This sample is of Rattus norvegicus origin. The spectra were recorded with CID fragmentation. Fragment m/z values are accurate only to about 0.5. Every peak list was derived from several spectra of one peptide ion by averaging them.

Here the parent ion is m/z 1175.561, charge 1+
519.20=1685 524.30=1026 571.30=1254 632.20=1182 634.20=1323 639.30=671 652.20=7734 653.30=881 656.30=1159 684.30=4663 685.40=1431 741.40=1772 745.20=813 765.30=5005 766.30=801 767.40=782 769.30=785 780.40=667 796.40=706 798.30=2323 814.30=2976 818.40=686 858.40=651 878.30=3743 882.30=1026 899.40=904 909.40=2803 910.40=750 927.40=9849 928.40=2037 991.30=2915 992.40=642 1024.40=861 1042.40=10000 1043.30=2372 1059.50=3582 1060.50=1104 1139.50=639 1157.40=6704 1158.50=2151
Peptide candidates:
1. ALLLLC[+57.0215]GGEDD, probability 99%
Mods: carbamidomethylation on C6; Formula: C49H82N12O19S; Monoisotopic mass: 1174.5540 Da; Share of listed intensity explained: 76%; Source protein: Annexin A5 (Anxa5, P14668); Location: 309-319; Order not shown by the fragments: A1-L2
Ions assigned:
519.20=1685(?) 524.30=1026(b5) 571.30=1254(?) 632.20=1182(?) 634.20=1323(?) 639.30=671(?) 652.20=7734(y6) 653.30=881(y6 iso1) 656.30=1159(a6) 684.30=4663(b6) 685.40=1431(b6 iso1) 741.40=1772(b7) 745.20=813(?) 765.30=5005(y7) 766.30=801(y7 iso1) 767.40=782(?) 769.30=785(?) 780.40=667(b8-H2O) 796.40=706(?) 798.30=2323(b8) 814.30=2976(?) 818.40=686(?) 858.40=651(?) 878.30=3743(y8) 882.30=1026(?) 899.40=904(a9) 909.40=2803(b9-H2O) 910.40=750(b9-H2O iso1) 927.40=9849(b9) 928.40=2037(b9 iso1) 991.30=2915(y9) 992.40=642(y9 iso1) 1024.40=861(b10-H2O) 1042.40=10000(b10) 1043.30=2372(b10 iso1) 1059.50=3582(?) 1060.50=1104(?) 1139.50=639(?) 1157.40=6704(prec-H2O) 1158.50=2151(?)